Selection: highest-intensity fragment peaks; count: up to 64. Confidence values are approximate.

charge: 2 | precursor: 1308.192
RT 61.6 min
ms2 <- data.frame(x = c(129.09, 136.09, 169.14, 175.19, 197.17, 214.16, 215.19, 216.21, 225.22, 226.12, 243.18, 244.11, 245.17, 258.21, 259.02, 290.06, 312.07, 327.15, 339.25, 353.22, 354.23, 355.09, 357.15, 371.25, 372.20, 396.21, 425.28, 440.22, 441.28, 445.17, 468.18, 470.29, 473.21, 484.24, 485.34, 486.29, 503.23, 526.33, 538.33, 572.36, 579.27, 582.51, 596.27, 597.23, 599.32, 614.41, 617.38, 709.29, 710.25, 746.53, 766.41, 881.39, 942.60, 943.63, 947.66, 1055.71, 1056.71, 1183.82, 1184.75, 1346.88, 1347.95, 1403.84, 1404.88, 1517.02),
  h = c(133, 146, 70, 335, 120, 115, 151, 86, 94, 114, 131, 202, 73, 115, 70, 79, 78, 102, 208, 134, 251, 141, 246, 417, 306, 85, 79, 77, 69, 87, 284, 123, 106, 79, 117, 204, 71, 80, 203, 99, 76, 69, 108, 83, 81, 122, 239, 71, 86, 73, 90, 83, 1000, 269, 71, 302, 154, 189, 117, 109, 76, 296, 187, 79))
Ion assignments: 136.09 immonium Y; 175.19 y1; 215.19 a2; 225.22 b2-H2O; 226.12 b2-NH3; 243.18 b2; 339.25 b3-H2O; 353.22 y3-H2O; 354.23 y3-NH3; 357.15 b3; 371.25 y3; 468.18 b4-H2O; 470.29 y4; 486.29 b4; 596.27 b5-H2O; 599.32 y5-H2O; 614.41 b5; 617.38 y5; 709.29 b6-H2O; 710.25 b6-NH3; 746.53 y6; 942.60 y8; 943.63 y8 isotope; 1055.71 y9; 1056.71 y9 isotope; 1183.82 y10; 1184.75 y10 isotope; 1346.88 y11; 1347.95 y11 isotope; 1403.84 y12; 1404.88 y12 isotope; 1517.02 y13
Rank 1: ELNEQLEENLGYKLPVEFVPVR 99%
Modifications: none; Chemical formula: C119H187N29O37; Monoisotopic mass: 2614.3643 Da; Intensity explained: 66%; Protein: Phosphoenolpyruvate carboxylase (ppc, Q8X743); Residues: 223-244; Precursor neutral mass: 2614.369 Da; Order not shown by the fragments: E1-L2, L6-N9, P15-V16, P20-V21

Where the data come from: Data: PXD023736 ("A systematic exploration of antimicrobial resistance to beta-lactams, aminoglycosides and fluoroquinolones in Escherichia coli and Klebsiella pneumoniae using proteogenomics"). The sample under study is from Escherichia coli. Conditions of this sample: material: cell pellet; medium: Mueller-Hinton II broth; time: overnight culture. The protease here was trypsin. Acquisition: HCD on Orbitrap Fusion Lumos. Fragment tolerance: 0.5 m/z.